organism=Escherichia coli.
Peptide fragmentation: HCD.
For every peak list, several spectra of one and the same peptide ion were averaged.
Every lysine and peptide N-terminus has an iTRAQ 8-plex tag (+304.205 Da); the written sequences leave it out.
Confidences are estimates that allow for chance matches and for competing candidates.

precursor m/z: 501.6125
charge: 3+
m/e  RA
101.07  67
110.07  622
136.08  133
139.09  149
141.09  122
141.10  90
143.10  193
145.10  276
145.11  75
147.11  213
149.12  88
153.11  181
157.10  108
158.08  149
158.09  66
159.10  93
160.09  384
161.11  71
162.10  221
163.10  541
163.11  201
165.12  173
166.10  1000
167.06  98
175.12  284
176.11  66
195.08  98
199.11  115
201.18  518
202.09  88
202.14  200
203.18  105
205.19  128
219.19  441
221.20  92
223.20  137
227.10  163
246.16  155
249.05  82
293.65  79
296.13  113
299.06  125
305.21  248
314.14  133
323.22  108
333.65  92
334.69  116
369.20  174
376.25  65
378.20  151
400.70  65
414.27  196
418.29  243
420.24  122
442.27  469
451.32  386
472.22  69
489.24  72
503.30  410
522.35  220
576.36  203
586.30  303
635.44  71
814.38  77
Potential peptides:
1. ITGINNPNEAR - 90%
Molecular formula: C56[13C]7H107N20[15N]O21
Intensity explained: 15%
Bonds covered: 7 of 10
From protein: Protein translocase subunit SecD (secD, P0AG90)
Position in protein: 408-418
Residues the ladder does not order: T2-G3, N8-E9
Ion assignments: y(1)-17 (158.09), y(1) (175.12), y(2) (246.16), y(5)^2 (293.65), intact tag (305.21), b(1) (418.29), y(4)-17 (472.22), y(4) (489.24), b(3) (576.36), y(5) (586.30), y(7) (814.38)